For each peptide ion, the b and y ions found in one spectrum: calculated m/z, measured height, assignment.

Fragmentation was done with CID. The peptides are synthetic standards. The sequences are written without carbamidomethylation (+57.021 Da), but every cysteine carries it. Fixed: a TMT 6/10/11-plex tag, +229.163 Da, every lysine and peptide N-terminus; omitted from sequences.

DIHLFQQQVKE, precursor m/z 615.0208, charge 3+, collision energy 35
298.174;306 = b3^2,
345.197;204 = b1,
354.716;490 = b4^2,
366.726;41 = y4^2,
428.250;347 = b5^2,
430.756;41 = y5^2,
458.281;143 = b2,
492.279;898 = b6^2,
494.785;82 = y6^2,
505.318;1000 = y2,
556.309;612 = b7^2,
568.319;122 = y7^2,
595.340;612 = b3,
604.387;775 = y3,
620.338;429 = b8^2,
669.872;816 = b9^2,
693.391;41 = y9^2,
708.424;490 = b4,
732.445;531 = y4,
749.933;184 = y10^2,
855.493;490 = b5,
860.504;408 = y5,
983.551;163 = b6,
988.562;163 = y6,
1111.610;20 = b7,
1135.631;41 = y7

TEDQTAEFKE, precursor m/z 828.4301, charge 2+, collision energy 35
331.218;50 = b1,
460.260;140 = b2,
477.261;20 = y6^2,
505.318;140 = y2,
575.287;1000 = b3,
652.387;370 = y3,
703.346;160 = b4,
754.904;720 = b9^2,
781.429;160 = y4,
804.394;110 = b5,
852.466;180 = y5,
875.431;90 = b6,
953.514;200 = y6,
1004.473;310 = b7,
1081.573;570 = y7,
1151.542;100 = b8,
1196.600;190 = y8,
1325.642;90 = y9

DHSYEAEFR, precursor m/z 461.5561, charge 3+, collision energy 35
175.119;30 = y1,
241.632;160 = b2^2,
261.637;40 = y4^2,
285.148;290 = b3^2,
322.187;740 = y2,
345.197;90 = b1,
366.679;170 = b4^2,
407.690;60 = y6^2,
431.201;570 = b5^2,
451.230;260 = y3,
466.719;150 = b6^2,
482.256;440 = b2,
519.736;10 = y8^2,
522.267;1000 = y4,
531.240;530 = b7^2,
569.288;200 = b3,
604.775;30 = b8^2,
651.310;740 = y5,
732.351;30 = b4,
814.373;180 = y6,
861.394;10 = b5,
901.405;50 = y7

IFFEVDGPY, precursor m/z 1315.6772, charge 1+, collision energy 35
490.323;180 = b2,
637.391;280 = b3,
766.434;1000 = b4,
826.362;10 = y7,
865.502;690 = b5,
973.430;40 = y8,
980.529;770 = b6,
1037.551;890 = b7,
1134.603;120 = b8

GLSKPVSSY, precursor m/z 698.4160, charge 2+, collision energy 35
269.113;10 = y2,
287.192;130 = b1,
356.145;30 = y3,
400.276;150 = b2,
422.786;520 = b4^2,
455.214;10 = y4,
471.313;90 = b5^2,
487.308;90 = b3,
520.847;1000 = b6^2,
552.266;220 = y5,
555.324;130 = y8^2,
564.363;860 = b7^2,
607.879;690 = b8^2,
844.566;360 = b4,
909.524;170 = y6,
996.556;250 = y7,
1040.687;40 = b6,
1109.640;100 = y8

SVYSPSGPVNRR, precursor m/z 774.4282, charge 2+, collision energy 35
317.202;156 = b1,
331.220;44 = y2,
416.271;244 = b2,
485.265;22 = y9^2,
566.797;22 = y10^2,
579.334;311 = b3,
616.331;67 = y11^2,
641.384;22 = y5,
666.366;489 = b4,
687.372;733 = b11^2,
698.406;111 = y6,
850.451;133 = b6,
882.490;133 = y8,
907.472;111 = b7,
969.522;89 = y9,
1103.593;111 = b9,
1132.586;67 = y10,
1217.636;133 = b10,
1373.737;1000 = b11

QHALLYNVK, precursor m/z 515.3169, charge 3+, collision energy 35
248.147;90 = b2^2,
283.666;290 = b3^2,
295.197;20 = y3^2,
340.208;800 = b4^2,
358.229;20 = b1,
376.276;910 = y1,
396.750;1000 = b5^2,
433.271;90 = y5^2,
475.344;320 = y2,
478.282;440 = b6^2,
489.813;40 = y6^2,
495.288;120 = b2,
525.331;30 = y7^2,
535.303;540 = b7^2,
566.325;120 = b3,
584.837;680 = b8^2,
589.387;500 = y3,
593.861;20 = y8^2,
679.409;140 = b4,
752.450;330 = y4,
792.493;140 = b5,
865.534;70 = y5,
955.556;20 = b6

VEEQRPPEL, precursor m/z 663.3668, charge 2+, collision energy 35
329.239;209 = b1,
358.197;163 = y3,
436.245;279 = b5^2,
455.250;1000 = y4,
458.281;395 = b2,
484.772;23 = b6^2,
533.298;47 = b7^2,
587.324;884 = b3,
597.819;837 = b8^2,
611.351;93 = y5,
715.382;209 = b4,
739.410;674 = y6,
868.452;302 = y7,
871.484;558 = b5,
997.495;395 = y8